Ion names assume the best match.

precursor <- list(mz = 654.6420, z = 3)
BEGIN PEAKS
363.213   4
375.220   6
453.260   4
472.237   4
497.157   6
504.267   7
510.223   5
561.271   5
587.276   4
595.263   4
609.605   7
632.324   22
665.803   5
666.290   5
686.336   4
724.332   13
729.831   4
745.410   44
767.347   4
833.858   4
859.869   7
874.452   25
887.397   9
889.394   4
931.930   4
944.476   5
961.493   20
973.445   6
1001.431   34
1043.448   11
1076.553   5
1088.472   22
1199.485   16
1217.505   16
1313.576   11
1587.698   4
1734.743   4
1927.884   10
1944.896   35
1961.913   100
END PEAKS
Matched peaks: 375.220 y3 +VEK | 504.267 y4 +E | 632.324 y5 +Q | 745.410 y6 +L | 874.452 y7 +E | 961.493 y8 +S | 1734.743 y14 | 931.930 y15++ +K | 724.332 b6 | 887.397 b7 +Y | 1001.431 b8 +N | 1088.472 b9 +S | 1217.505 b10 +E | 665.803 b11++ +L | 729.831 b12++ +Q | 1587.698 b13 +E | 472.237 y8-H2O++ | 1199.485 b10-H2O | 1313.576 b11-NH3 | 973.445 a8 | 1961.913 parent
Candidates:
1. VKDHEDYNSELQEVEK [0.99]
Modifications: none | Chemical formula: C83H128N22O33 | Monoisotopic mass: 1960.9014 Da | Explained intensity: 74% | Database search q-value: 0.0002 | Organism: Homo sapiens | Residues whose order the peaks leave open: D3-D6, V14-K16

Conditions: Species: Homo sapiens. Protease: trypsin. What were the spectra measured on? timsTOF Pro. Multiply charged fragments may be listed at their singly charged m/z, since the data were charge-deconvoluted.